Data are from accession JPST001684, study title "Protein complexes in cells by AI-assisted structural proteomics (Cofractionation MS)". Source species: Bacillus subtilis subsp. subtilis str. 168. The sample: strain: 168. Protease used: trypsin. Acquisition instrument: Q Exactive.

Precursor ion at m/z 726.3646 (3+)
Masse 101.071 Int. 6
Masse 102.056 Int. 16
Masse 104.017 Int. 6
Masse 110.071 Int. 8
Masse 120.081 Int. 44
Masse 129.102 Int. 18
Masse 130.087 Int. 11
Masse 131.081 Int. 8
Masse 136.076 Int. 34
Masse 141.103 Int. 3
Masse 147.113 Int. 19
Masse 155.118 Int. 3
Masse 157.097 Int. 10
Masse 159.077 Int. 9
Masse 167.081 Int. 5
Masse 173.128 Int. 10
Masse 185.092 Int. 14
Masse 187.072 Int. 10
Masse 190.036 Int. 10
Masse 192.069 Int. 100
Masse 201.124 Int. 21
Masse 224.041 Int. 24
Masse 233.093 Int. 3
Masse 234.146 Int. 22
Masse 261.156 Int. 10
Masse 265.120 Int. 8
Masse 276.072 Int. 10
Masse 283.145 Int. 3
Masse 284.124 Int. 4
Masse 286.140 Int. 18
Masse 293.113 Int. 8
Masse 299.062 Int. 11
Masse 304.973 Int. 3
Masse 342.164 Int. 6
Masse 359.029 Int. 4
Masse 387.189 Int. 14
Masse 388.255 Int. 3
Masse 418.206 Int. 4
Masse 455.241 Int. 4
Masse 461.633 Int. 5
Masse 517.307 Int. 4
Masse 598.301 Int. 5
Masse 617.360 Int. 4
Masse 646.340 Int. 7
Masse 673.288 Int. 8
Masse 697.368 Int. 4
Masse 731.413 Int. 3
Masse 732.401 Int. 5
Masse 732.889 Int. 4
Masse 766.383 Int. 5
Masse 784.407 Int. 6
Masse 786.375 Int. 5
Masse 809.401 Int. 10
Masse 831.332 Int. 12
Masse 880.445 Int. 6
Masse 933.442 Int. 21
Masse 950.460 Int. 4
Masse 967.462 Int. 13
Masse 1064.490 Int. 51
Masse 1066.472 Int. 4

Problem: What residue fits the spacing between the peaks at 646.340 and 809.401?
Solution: Observed 163.061, residue mass 163.063, matched to tyrosine (Y).

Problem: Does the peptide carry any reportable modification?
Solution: Yes. Modification(s): methylation on E5.

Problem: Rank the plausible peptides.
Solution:
* FLGHE(+14.02)VSIESPSAYEEQLK	highly likely

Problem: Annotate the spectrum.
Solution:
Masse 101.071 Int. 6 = immonium Q
Masse 102.056 Int. 16 = immonium E
Masse 104.017 Int. 6 = ?
Masse 110.071 Int. 8 = immonium H
Masse 120.081 Int. 44 = immonium F
Masse 129.102 Int. 18 = y1-H2O
Masse 130.087 Int. 11 = y1-NH3
Masse 131.081 Int. 8 = ?
Masse 136.076 Int. 34 = immonium Y
Masse 141.103 Int. 3 = ?
Masse 147.113 Int. 19 = y1
Masse 155.118 Int. 3 = ?
Masse 157.097 Int. 10 = ?
Masse 159.077 Int. 9 = ?
Masse 167.081 Int. 5 = ?
Masse 173.128 Int. 10 = ?
Masse 185.092 Int. 14 = ?
Masse 187.072 Int. 10 = ?
Masse 190.036 Int. 10 = ?
Masse 192.069 Int. 100 = ?
Masse 201.124 Int. 21 = ?
Masse 224.041 Int. 24 = ?
Masse 233.093 Int. 3 = ?
Masse 234.146 Int. 22 = ?
Masse 261.156 Int. 10 = b2
Masse 265.120 Int. 8 = ?
Masse 276.072 Int. 10 = ?
Masse 283.145 Int. 3 = ?
Masse 284.124 Int. 4 = ?
Masse 286.140 Int. 18 = ?
Masse 293.113 Int. 8 = ?
Masse 299.062 Int. 11 = ?
Masse 304.973 Int. 3 = ?
Masse 342.164 Int. 6 = ?
Masse 359.029 Int. 4 = ?
Masse 387.189 Int. 14 = ?
Masse 388.255 Int. 3 = y3
Masse 418.206 Int. 4 = ?
Masse 455.241 Int. 4 = b4
Masse 461.633 Int. 5 = ?
Masse 517.307 Int. 4 = y4
Masse 598.301 Int. 5 = b5
Masse 617.360 Int. 4 = ?
Masse 646.340 Int. 7 = y5
Masse 673.288 Int. 8 = ?
Masse 697.368 Int. 4 = b6
Masse 731.413 Int. 3 = ?
Masse 732.401 Int. 5 = ?
Masse 732.889 Int. 4 = ?
Masse 766.383 Int. 5 = b14++
Masse 784.407 Int. 6 = b7
Masse 786.375 Int. 5 = ?
Masse 809.401 Int. 10 = y6
Masse 831.332 Int. 12 = ?
Masse 880.445 Int. 6 = y7
Masse 933.442 Int. 21 = ?
Masse 950.460 Int. 4 = y8-NH3
Masse 967.462 Int. 13 = y8
Masse 1064.490 Int. 51 = ?
Masse 1066.472 Int. 4 = ?

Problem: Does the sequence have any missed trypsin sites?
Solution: There are none.